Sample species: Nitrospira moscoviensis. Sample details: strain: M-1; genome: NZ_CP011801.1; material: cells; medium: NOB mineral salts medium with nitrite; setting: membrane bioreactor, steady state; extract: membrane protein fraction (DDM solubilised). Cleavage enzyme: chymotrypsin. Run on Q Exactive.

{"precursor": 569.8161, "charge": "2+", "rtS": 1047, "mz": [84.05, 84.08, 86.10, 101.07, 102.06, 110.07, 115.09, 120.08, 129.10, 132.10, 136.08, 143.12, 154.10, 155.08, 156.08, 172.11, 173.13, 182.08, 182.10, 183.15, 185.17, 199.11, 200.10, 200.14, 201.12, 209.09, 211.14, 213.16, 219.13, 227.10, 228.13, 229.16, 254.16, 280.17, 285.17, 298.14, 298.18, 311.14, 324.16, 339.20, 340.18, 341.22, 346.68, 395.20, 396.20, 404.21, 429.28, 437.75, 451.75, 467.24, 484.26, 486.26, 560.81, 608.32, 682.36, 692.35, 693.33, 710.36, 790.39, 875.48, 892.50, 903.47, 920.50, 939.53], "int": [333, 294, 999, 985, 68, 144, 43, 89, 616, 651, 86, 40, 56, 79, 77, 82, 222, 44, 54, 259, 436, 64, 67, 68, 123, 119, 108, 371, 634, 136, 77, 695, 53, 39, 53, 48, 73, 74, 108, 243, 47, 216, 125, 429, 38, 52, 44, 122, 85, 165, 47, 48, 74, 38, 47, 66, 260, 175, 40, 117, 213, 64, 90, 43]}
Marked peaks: 132.10 y1; 219.13 y2; 429.28 y4; 939.53 y8; 200.10 b2; 484.26 b4; 710.36 b6; 404.21 b7++; 920.50 b8; 201.12 y2-H2O; 182.10 b2-H2O; 311.14 b3-NH3; 467.24 b4-NH3; 692.35 b6-H2O; 693.33 b6-NH3; 346.68 b6-H2O++; 790.39 b7-NH3; 395.20 b7-H2O++; 903.47 b8-NH3; 451.75 b8-H2O++; 101.07 a1; 172.11 a2; 682.36 a6; 892.50 a8; 560.81 precursor-H2O++; 183.15 PI-CO internal; 199.11 PE-CO internal; 209.09 PE-H2O internal; 211.14 PI internal; 227.10 PE internal; 254.16 RP internal; 280.17 PIS-H2O internal; 285.17 QR internal; 298.18 PIS internal; 324.16 PEP internal; 84.05 immonium E-H2O; 86.10 immonium L/I; 102.06 immonium E
Peptide call: QAQRPEPISL
Confidence: near certain
Competing matches: none close
Mods: none | Calculated monoisotopic mass: 1137.6142 Da | Error: +3.0 ppm | Explained intensity: 62% | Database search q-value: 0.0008 | Source protein: Large ribosomal subunit protein uL13 (rplM, A0A0K2GC42) | Species: Nitrospira moscoviensis | Residues the ladder does not order: Q1-A2, Q3-R4, P5-E6